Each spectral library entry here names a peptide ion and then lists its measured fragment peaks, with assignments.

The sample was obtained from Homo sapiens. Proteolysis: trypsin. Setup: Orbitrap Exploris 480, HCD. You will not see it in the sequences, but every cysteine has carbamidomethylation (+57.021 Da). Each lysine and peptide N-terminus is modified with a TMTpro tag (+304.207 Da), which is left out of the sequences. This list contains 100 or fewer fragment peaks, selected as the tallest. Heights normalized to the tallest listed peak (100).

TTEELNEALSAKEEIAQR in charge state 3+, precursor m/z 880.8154
> 110.071 / 46
> 112.051 / 10
> 112.087 / 10 immonium R-NH3
> 116.071 / 9
> 120.081 / 45
> 136.062 / 20
> 136.076 / 23
> 138.055 / 8
> 152.057 / 28
> 155.081 / 9
> 158.092 / 11 y1-NH3
> 159.076 / 8
> 167.034 / 8
> 167.082 / 7
> 173.149 / 12
> 175.119 / 81 y1
> 185.092 / 17
> 204.087 / 11
> 213.087 / 16
> 228.134 / 9
> 230.170 / 100
> 244.093 / 15
> 245.077 / 7
> 274.092 / 22
> 286.151 / 11 y2-NH3
> 303.177 / 12 y2
> 305.214 / 48 whole tag
> 318.145 / 31
> 321.156 / 8
> 323.225 / 8
> 360.140 / 8 internal TEE
> 374.215 / 32 y3
> 378.268 / 9 a1
> 388.288 / 14
> 406.262 / 44 b1
> 417.213 / 15
> 445.208 / 16
> 451.320 / 30
> 452.283 / 8
> 487.299 / 36 y4
> 500.275 / 8
> 507.273 / 10
> 507.309 / 14 b2
> 548.373 / 30
> 561.287 / 13
> 606.378 / 10
> 616.341 / 32 y5
> 627.256 / 8
> 636.352 / 43 b3
> 656.850 / 18
> 677.415 / 11
> 691.397 / 9 internal KEE
> 721.406 / 10
> 724.923 / 9 y10^2
> 737.399 / 13 a4
> 745.385 / 25 y6
> 749.400 / 53
> 762.345 / 42
> 765.395 / 96 b4
> 778.427 / 15
> 792.442 / 44
> 793.500 / 8
> 862.484 / 37
> 875.142 / 8 p-NH3^3
> 878.478 / 49 b5
> 891.512 / 22
> 960.531 / 8
> 971.551 / 10
> 992.521 / 23 b6
> 999.544 / 16
> 1003.558 / 14
> 1077.571 / 9 b14^2
> 1118.095 / 14 y17^2
> 1121.564 / 25 b7
> 1177.685 / 17 y7
> 1180.635 / 13
> 1192.604 / 21 b8
> 1206.141 / 12
> 1215.636 / 9
> 1233.152 / 10
> 1233.650 / 19
> 1234.651 / 39
> 1242.160 / 39
> 1242.660 / 90
> 1248.726 / 18 y8
> 1305.689 / 11 b9
> 1312.688 / 8
> 1335.756 / 55 y9
> 1363.758 / 8
> 1364.754 / 11
> 1448.841 / 25 y10
> 1519.876 / 32 y11
> 1607.854 / 8
> 1648.922 / 12 y12
> 1720.938 / 8
> 1762.965 / 22 y13
> 1876.037 / 10 y14
> 2312.174 / 9
> 2326.189 / 15
> 2330.200 / 25
Certainty: 99%